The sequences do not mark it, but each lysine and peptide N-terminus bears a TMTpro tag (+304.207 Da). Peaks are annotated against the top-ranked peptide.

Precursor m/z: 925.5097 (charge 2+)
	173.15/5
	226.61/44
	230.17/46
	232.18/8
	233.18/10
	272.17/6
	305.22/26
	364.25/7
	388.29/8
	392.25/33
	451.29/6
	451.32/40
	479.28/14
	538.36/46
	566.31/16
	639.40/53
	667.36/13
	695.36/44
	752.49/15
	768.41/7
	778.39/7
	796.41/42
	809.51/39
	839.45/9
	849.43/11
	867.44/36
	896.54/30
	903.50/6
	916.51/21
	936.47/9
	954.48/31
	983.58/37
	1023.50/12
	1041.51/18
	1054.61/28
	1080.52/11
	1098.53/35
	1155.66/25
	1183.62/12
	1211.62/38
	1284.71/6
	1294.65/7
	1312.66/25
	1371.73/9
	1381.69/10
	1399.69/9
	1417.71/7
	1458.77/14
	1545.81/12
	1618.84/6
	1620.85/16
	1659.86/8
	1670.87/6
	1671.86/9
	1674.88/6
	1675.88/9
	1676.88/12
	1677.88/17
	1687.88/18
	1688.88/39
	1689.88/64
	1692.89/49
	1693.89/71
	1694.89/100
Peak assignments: y1 +K (451.32), y2 +S (538.36), y3 +T (639.40), y4 +L (752.49), y5 +G (809.51), y6 +S (896.54), y7 +S (983.58), y8 +A (1054.61), y9 +T (1155.66), y10 +E (1284.71), y11 +S (1371.73), y12 +S (1458.77), b1 +S (392.25), b2 +S (479.28), b3 +S (566.31), b4 +E (695.36), b5 +T (796.41), b6 +A (867.44), b7 +S (954.48), b8 +S (1041.51), b9 +G (1098.53), b10 +L (1211.62), b11 +T (1312.66), b12 +S (1399.69), b5-H2O (778.39), b6-H2O (849.43), b7-H2O (936.47), b8-H2O (1023.50), b9-H2O (1080.52), b11-H2O (1294.65), b12-H2O (1381.69), a1 (364.25), a2 (451.29), a4 (667.36), a5 (768.41), a6 (839.45), a10 (1183.62), p-H2O++ (916.51), whole tag (305.22)
Likeliest peptide: SSSETASSGLTSK, 99%
Modifications: only the fixed ones; Molecular formula: C64[13C]14H134N16[15N]4O30; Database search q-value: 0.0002; Protein match: CDKN2A-interacting protein (Cdkn2aip, Q8BI72); Protein's organism: Mus musculus; Precursor neutral mass: 1849.005 Da

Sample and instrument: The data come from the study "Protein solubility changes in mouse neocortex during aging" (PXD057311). The sample was taken from Mus musculus. Enzyme used for proteolysis: trypsin. MS instrument: Orbitrap Exploris 480 | fragmentation: HCD.